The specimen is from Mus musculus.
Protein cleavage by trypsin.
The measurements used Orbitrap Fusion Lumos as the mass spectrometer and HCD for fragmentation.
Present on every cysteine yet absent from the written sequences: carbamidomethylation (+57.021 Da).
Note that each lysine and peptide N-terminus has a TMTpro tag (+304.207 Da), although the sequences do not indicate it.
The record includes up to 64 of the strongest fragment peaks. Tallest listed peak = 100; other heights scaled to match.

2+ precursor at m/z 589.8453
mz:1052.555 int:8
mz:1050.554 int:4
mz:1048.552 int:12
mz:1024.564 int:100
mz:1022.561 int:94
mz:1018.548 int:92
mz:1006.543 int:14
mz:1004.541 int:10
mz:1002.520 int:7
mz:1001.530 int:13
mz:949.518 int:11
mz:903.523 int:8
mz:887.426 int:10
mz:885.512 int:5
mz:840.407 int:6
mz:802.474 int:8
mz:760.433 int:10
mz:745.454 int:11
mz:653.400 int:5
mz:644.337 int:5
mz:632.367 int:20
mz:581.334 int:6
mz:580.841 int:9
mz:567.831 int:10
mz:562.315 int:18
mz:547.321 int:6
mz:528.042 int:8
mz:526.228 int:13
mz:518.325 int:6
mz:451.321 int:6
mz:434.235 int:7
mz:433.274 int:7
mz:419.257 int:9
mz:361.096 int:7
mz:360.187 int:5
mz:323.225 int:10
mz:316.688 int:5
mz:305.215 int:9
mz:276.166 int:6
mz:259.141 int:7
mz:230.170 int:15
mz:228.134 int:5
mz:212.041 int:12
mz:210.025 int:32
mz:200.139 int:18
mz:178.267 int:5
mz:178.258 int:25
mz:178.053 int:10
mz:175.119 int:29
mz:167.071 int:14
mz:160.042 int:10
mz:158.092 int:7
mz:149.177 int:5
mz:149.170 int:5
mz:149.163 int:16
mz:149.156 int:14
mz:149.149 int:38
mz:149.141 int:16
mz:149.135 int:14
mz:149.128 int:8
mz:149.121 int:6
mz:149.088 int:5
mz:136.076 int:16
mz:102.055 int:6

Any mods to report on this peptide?
No modifications to list.

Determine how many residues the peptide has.
Length: 8 residues.

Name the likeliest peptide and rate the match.
NVNLGTTR, confident, 99%

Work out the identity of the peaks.
y1 = 175.119 | y2 = 276.166 | y4 = 434.235 | y5 = 547.321 | y7 = 760.433 | b1 = 419.257 | b2 = 518.325 | b3 = 632.367 | b4 = 745.454 | b5 = 802.474 | b6 = 903.523 | y1-NH3 = 158.092 | y2-NH3 = 259.141 | y3-NH3 = 360.187 | y6-NH3 = 644.337 | b6-H2O = 885.512 | precursor-H2O²⁺ = 580.841 | precursor-NH3²⁺ = 581.334 | whole tag = 305.215

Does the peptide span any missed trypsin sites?
None were missed.

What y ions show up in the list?
y1, y2, y4, y5 and y7.

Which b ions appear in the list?
b1, b2, b3, b4, b5 and b6.

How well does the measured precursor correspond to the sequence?
Calculation gives m/z 589.8443, hence an error of +1.8 ppm.